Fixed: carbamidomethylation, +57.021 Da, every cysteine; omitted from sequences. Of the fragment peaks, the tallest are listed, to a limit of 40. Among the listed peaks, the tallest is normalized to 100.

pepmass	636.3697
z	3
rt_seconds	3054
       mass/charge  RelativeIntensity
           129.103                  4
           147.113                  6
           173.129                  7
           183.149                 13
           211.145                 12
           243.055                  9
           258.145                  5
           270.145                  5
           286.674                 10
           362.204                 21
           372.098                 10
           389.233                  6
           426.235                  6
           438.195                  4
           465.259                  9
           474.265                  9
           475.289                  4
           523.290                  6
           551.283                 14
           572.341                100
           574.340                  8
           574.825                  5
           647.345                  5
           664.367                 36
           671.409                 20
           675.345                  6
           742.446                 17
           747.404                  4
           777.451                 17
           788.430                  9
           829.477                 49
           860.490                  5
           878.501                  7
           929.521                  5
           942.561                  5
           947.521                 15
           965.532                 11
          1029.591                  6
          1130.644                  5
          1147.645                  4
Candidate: LPPENLITSISAVPISQK (98%)
Modified residues: none
Formula: C86H147N21O27
Monoisotopic mass: 1906.0775 Da
Mass error: +5.1 ppm
Explained intensity: 81%
Cleavages seen: 13 of 17
Source protein: Probable arginine--tRNA ligase, mitochondrial (RARS2, Q5T160)
Residues: 19-36
Protein's organism: Homo sapiens
Ion assignments:
147.11,y1
362.20,y3
475.29,y4
572.34,y5
286.67,y5^2
671.41,y6
742.45,y7
829.48,y8
942.56,y9
1029.59,y10
1130.64,y11
211.15,b2
551.28,b5
664.37,b6
777.45,b7
878.50,b8
965.53,b9
129.10,y1-18
258.15,y2-17
647.35,b6-17
860.49,b8-18
947.52,b9-18
1147.65,b11-18
183.15,a2
523.29,a5
426.24,internal PISQ

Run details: organism=Homo sapiens. Fragmentation type: HCD.